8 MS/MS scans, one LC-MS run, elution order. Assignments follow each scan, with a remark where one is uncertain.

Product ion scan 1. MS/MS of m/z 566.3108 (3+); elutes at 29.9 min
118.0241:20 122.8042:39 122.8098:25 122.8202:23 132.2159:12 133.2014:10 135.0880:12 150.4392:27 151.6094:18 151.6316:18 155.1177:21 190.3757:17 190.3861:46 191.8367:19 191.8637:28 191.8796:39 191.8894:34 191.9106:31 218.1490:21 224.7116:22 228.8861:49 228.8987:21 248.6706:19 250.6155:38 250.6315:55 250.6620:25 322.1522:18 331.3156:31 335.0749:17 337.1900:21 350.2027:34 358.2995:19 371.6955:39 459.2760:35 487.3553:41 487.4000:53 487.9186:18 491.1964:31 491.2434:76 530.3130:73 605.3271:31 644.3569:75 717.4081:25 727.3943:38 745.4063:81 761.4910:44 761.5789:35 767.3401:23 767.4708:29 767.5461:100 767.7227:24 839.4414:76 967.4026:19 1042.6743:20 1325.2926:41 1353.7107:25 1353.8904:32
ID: none found

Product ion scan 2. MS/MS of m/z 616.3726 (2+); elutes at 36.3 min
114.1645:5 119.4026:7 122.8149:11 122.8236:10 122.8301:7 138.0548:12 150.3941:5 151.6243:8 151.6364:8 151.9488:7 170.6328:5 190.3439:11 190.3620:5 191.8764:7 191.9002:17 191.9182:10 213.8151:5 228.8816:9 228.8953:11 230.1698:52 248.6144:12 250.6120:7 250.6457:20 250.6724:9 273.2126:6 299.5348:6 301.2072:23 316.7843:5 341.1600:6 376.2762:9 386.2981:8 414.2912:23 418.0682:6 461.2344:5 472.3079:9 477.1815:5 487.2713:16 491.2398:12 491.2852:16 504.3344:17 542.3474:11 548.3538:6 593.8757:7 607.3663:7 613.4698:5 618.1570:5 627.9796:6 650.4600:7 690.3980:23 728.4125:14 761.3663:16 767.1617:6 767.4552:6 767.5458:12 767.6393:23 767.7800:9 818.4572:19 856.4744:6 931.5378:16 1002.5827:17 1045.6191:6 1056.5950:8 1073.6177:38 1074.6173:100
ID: [+229.1629]-AIQGEQK[+229.1629]
Est. probability: 0.70
Labelled peaks: 376.2762 = y1 | 504.3344 = y2 | 690.3980 = y4 | 818.4572 = y5 | 931.5378 = y6 | 301.2072 = b1 | 414.2912 = b2 | 542.3474 = b3 | 728.4125 = b5 | 856.4744 = b6 | 273.2126 = a1 | 386.2981 = a2 | 607.3663 = precursor-H2O²⁺ | 230.1698 = intact tag

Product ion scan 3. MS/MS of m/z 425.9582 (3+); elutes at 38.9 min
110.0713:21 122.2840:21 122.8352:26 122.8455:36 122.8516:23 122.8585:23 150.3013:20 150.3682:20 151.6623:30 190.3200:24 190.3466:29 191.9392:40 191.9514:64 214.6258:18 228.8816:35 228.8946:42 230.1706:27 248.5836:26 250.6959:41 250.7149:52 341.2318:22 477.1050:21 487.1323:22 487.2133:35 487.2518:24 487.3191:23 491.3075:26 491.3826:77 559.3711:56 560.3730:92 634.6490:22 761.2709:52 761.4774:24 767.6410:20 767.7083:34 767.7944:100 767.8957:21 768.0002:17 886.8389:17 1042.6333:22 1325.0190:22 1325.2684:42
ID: not identified

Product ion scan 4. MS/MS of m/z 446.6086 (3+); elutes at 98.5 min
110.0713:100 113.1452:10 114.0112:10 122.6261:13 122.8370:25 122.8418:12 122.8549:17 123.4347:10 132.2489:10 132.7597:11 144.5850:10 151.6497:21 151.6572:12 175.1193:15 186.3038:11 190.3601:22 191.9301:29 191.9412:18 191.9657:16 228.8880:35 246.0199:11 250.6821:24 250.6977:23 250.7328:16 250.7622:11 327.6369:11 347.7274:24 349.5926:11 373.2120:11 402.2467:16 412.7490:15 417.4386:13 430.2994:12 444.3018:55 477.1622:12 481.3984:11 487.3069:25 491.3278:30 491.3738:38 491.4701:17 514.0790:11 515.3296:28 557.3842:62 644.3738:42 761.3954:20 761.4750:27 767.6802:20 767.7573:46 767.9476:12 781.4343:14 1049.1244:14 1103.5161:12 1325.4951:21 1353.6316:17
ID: [+229.1629]-TIIHELLNR
Est. probability: 0.90
Molecular formula: C57[13C]4H105N16[15N]O16 | Calculated mass: 1336.8030 Da | Error: +0.7 ppm | Intensity explained: 31%
Labelled peaks: 175.1193 = y1 | 402.2467 = y3 | 515.3296 = y4 | 644.3738 = y5 | 781.4343 = y6 | 444.3018 = b2 | 557.3842 = b3 | 347.7274 = b4²⁺ | 110.0713 = imm. H

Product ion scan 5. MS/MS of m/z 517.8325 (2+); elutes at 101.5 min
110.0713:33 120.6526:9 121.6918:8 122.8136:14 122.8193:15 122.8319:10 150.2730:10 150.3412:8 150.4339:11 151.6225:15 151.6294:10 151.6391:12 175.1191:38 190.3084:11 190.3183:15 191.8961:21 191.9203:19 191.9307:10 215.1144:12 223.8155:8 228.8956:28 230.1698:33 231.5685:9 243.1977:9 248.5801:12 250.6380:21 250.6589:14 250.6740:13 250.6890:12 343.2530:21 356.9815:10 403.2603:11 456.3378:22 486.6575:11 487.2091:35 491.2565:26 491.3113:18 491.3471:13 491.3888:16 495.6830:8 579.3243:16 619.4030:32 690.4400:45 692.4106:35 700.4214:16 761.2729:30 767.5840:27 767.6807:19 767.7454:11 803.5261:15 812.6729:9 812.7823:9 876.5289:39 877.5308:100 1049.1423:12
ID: [+229.1629]-LIYAIGR
Est. probability: 0.80
Labelled peaks: 175.1191 = y1 | 579.3243 = y5 | 692.4106 = y6 | 343.2530 = b1 | 456.3378 = b2 | 619.4030 = b3 | 690.4400 = b4 | 803.5261 = b5 | 215.1144 = y2-NH3 | 230.1698 = intact tag

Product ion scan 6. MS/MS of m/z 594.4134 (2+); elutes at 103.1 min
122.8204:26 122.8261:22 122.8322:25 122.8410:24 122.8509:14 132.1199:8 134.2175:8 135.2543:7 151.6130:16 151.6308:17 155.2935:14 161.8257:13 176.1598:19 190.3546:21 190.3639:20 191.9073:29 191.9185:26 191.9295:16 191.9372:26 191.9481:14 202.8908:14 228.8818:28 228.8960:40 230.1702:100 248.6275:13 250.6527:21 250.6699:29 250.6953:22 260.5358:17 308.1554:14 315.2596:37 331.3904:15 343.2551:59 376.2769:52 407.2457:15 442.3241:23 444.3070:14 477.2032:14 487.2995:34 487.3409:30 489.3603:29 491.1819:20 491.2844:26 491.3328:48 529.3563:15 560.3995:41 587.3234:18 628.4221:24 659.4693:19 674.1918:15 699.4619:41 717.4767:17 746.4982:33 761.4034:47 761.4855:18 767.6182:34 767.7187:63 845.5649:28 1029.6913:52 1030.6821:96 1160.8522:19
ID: [+229.1629]-IVSVAIK[+229.1629]
Est. probability: 0.95
Molecular formula: C50[13C]8H104N10[15N]2O13 | Calculated mass: 1186.8055 Da | Error: +5.7 ppm | Intensity explained: 30%
Labelled peaks: 376.2769 = y1 | 489.3603 = y2 | 560.3995 = y3 | 659.4693 = y4 | 746.4982 = y5 | 845.5649 = y6 | 343.2551 = b1 | 442.3241 = b2 | 529.3563 = b3 | 628.4221 = b4 | 699.4619 = b5 | 315.2596 = a1 | 230.1702 = intact tag

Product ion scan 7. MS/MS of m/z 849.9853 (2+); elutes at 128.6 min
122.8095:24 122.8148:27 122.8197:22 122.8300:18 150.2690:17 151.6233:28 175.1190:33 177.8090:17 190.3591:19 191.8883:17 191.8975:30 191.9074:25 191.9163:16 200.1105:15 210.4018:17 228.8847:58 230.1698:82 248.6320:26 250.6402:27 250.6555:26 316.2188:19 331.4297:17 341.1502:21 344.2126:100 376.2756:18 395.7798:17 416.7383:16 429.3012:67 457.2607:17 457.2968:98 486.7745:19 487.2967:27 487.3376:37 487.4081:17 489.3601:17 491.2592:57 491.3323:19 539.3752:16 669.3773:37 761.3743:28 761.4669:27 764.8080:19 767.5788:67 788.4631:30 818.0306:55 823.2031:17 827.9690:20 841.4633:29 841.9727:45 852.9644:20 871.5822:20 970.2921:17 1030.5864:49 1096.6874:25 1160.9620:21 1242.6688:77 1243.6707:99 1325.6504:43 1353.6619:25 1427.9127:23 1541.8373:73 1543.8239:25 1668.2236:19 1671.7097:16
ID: [+229.1629]-NLPDLETVTQIAR
Est. probability: 0.80
Labelled peaks: 175.1190 = y1 | 487.2967 = y4 | 788.4631 = y7 | 1030.5864 = y9 | 1242.6688 = y11 | 344.2126 = b1 | 457.2968 = b2 | 669.3773 = b4 | 316.2188 = a1 | 429.3012 = a2 | 841.4633 = precursor-NH3²⁺ | 230.1698 = intact tag | 841.9727 = precursor-NH3²⁺ M+1 | 1243.6707 = y11 M+1

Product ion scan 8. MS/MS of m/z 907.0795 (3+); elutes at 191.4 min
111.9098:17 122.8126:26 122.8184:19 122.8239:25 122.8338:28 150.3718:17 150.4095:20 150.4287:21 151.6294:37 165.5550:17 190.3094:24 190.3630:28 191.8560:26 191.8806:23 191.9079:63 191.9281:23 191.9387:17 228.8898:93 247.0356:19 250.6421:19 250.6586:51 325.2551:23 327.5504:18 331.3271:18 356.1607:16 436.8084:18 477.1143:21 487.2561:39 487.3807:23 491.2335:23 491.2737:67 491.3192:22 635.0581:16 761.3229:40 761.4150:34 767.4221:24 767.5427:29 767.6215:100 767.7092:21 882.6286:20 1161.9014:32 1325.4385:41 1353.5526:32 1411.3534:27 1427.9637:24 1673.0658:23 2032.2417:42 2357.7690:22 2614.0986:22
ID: unknown

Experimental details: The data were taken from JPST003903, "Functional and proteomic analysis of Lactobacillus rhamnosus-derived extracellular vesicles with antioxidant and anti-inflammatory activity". Sample source (organism): Lacticaseibacillus rhamnosus. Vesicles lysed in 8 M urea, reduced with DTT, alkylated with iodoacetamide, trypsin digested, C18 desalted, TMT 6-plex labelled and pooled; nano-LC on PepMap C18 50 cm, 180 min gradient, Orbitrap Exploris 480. Experimental condition: strain: BS-Pro-8 (KCTC 15876BP); material: bacterial vesicles (extracellular vesicles and cell-derived vesicles, pooled); method: TMT 6-plex, nano-LC C18, Orbitrap Exploris 480; tmt channels: extracellular vesicles and cell-derived vesicles. Proteolysis: trypsin. Precursors were fragmented using HCD.